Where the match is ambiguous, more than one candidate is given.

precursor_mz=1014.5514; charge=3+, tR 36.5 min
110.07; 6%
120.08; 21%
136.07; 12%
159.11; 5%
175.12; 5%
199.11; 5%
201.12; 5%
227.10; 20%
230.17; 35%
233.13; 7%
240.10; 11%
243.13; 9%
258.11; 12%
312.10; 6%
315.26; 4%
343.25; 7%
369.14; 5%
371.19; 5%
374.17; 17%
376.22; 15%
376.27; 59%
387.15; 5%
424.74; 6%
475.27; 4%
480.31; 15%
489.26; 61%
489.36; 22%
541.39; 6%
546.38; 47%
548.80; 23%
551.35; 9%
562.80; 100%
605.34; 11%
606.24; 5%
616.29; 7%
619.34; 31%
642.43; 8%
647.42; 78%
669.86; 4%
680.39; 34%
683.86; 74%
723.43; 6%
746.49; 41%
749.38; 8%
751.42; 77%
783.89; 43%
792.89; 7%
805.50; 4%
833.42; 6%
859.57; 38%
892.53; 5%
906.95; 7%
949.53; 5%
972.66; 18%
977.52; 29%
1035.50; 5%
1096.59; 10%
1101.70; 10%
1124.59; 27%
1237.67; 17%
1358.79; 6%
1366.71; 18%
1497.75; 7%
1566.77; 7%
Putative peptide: [TMT6plex]-IHAEAPEFIEMSVEQEILVTGIK[TMT6plex], probability 99%
Molecular formula: C132[13C]8H227N29[15N]2O41S | Precursor error: -7.8 ppm | Matched intensity: 91% | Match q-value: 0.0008 | Observed mass: 3040.632 Da | Specificity: one end was not made by the enzyme | Order taken from the database: none
Peak identities: 110.07 H immonium; 120.08 F immonium; 199.11 int. PE-CO; 201.12 int. VT; 227.10 int. PE; 230.17 tag ion; 240.10 int. EQ-H2O; 243.13 int. IE; 258.11 int. EQ; 315.26 a1; 343.25 b1; 369.14 int. EQE-H2O; 371.19 int. QEI; 374.17 int. PEF; 376.22 b5²⁺; 376.27 y1; 387.15 int. EQE; 424.74 b6²⁺; 480.31 b2; 489.26 b7²⁺; 489.36 y2; 546.38 y3; 551.35 b3; 562.80 b8²⁺; 616.29 int. PEFIE; 619.34 b9²⁺; 647.42 y4; 680.39 b4; 683.86 b10²⁺; 723.43 a5; 746.49 y5; 749.38 b11²⁺; 751.42 b5; 783.89 b12-H2O²⁺; 792.89 b12²⁺; 833.42 b13-H2O²⁺; 859.57 y6; 906.95 b14²⁺; 949.53 a7; 972.66 y7; 977.52 b7; 1035.50 b16²⁺; 1096.59 a8; 1101.70 y8; 1124.59 b8; 1237.67 b9; 1358.79 y10; 1366.71 b10; 1497.75 b11; 1566.77 b12-H2O

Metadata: Protein cleavage by trypsin. Fragmentation: HCD.